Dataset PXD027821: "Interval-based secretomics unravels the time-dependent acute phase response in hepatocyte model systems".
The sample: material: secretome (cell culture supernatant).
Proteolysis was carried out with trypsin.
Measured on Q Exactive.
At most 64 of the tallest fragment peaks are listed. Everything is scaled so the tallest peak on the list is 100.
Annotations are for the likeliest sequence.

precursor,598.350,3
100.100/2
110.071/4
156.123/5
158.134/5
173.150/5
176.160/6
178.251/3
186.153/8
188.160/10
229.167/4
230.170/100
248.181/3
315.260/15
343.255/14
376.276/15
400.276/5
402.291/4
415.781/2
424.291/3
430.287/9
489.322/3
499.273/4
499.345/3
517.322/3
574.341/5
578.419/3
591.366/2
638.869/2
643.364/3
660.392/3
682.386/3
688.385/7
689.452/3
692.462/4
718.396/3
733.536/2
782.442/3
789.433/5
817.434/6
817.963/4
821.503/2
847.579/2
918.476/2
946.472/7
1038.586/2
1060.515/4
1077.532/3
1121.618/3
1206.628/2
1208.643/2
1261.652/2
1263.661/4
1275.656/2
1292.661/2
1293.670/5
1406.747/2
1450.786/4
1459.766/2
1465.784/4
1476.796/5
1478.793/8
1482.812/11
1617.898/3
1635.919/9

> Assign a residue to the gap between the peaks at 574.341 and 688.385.
It works out to 114.044, which fits asparagine (N) (residue mass 114.043).

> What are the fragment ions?
y1	376.28
y2	733.54
y3	847.58
y3^2	424.29
y7^2	638.87
y8^2	682.39
y9	1450.79
b1	343.26
b2	430.29
b3	517.32
b4	574.34
b5	688.39
b6	817.43
b7	946.47
b8	1060.52
y3-NH3^2	415.78
a1	315.26
a2	402.29
a3	489.32
a5	660.39
a6	789.43
a7	918.48
intact tag	230.17

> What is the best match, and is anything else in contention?
[TMT6plex]-LSSGNEENK[TMT6plex]K[TMT6plex]
P(correct): 99%
Next best: none found

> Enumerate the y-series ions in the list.
y1, y2, y3, y7, y8 and y9.

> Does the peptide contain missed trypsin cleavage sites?
1 altogether: after K9.

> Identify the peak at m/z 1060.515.
The m/z 1060.515 peak is b8, meaning the first 8 residues (LSSGNEEN), charge 1+.